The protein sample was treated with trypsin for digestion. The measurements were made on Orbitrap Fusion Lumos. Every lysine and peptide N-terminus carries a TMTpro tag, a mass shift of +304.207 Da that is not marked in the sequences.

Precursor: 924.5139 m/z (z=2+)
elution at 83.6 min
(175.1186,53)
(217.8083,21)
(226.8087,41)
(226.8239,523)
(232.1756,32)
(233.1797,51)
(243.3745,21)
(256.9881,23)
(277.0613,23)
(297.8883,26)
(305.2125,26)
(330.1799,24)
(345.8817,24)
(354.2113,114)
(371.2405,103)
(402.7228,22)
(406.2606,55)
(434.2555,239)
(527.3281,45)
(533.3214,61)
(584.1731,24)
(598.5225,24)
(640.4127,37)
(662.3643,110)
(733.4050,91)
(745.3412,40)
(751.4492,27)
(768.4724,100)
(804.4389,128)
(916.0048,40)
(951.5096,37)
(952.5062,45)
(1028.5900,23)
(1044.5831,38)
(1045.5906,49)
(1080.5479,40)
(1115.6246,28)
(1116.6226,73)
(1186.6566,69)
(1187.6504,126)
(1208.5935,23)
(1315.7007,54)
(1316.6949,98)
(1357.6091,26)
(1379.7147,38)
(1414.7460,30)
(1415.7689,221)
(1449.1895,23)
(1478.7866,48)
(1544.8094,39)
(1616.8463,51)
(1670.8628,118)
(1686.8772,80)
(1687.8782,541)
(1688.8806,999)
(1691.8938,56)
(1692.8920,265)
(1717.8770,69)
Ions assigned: {"175.12": "y1+ +R", "371.24": "y3+ +PV", "527.33": "y5+ +GV", "640.41": "y6+ +L", "768.47": "y7+ +Q", "1044.58": "y9+ +FE", "1115.62": "y10+ +A", "1186.66": "y11+ +A", "1315.70": "y12+ +E", "434.26": "b1+ +E", "533.32": "b2+ +V", "662.36": "b3+ +E", "733.41": "b4+ +A", "804.44": "b5+ +A", "951.51": "b6+ +F", "1080.55": "b7+ +E", "1208.59": "b8+ +Q", "354.21": "y3-NH3+", "751.45": "y7-NH3+", "406.26": "a1+", "916.00": "precursor-NH3++", "305.21": "intact tag", "1045.59": "y9+ M+1"}
Possible sequences:
  EVEAAFEQLGVPVR (0.99)
Molecular formula: C77[13C]7H135N19[15N]2O25; Mass error: +1.0 ppm